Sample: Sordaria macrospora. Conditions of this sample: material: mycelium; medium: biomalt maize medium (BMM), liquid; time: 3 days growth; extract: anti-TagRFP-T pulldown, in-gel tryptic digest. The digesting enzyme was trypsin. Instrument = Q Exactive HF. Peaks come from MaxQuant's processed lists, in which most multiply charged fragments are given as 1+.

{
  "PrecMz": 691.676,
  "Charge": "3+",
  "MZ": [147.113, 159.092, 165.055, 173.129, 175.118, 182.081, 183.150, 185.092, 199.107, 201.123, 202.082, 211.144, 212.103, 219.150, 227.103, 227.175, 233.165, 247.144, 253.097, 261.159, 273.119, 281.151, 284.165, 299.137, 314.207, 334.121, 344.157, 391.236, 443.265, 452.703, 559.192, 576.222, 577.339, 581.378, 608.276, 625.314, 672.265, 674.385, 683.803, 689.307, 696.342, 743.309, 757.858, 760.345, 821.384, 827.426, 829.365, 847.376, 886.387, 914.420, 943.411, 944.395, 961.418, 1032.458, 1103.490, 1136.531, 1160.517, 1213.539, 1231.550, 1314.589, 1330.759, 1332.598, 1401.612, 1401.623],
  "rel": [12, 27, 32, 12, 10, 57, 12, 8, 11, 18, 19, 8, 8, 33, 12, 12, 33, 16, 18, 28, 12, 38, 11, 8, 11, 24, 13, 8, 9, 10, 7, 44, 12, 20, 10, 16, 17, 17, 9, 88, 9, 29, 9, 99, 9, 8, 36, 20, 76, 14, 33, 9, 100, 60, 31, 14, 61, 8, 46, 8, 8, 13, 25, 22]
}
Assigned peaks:
182.081 y1 +Y
281.151 y2 +V
334.121 b2 +WM(ox)
576.222 b5 +AGN
689.307 b6 +L
760.345 b7 +A
847.376 b8 +S
961.418 b10 +GG
1032.458 b11 +A
1103.490 b12 +A
1160.517 b13 +G
1231.550 b14 +A
1332.598 b15 +T
559.192 b5-NH3
696.342 b7-CH4SO
829.365 b8-H2O
886.387 b9-H2O
943.411 b10-H2O
944.395 b10-NH3
1213.539 b14-H2O
1314.589 b15-H2O
1401.623 b16-H2O
173.129 int SL-CO
201.123 int SL
202.082 int SGG
219.150 int FV-CO
227.175 int LL
233.165 int LF-CO
247.144 int FV
261.159 int LF
273.119 int ASGG
314.207 int SLL
159.092 Imm-W
Best candidate: WM(ox)AGNLASGGAAGATSLLFVY - 0.98
Modifications: oxidation on M2; Explained intensity: 73%; Backbone bonds with an ion: 13 of 20; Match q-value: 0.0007; Taxon: Sordaria macrospora; Neutral mass: 2072.006 Da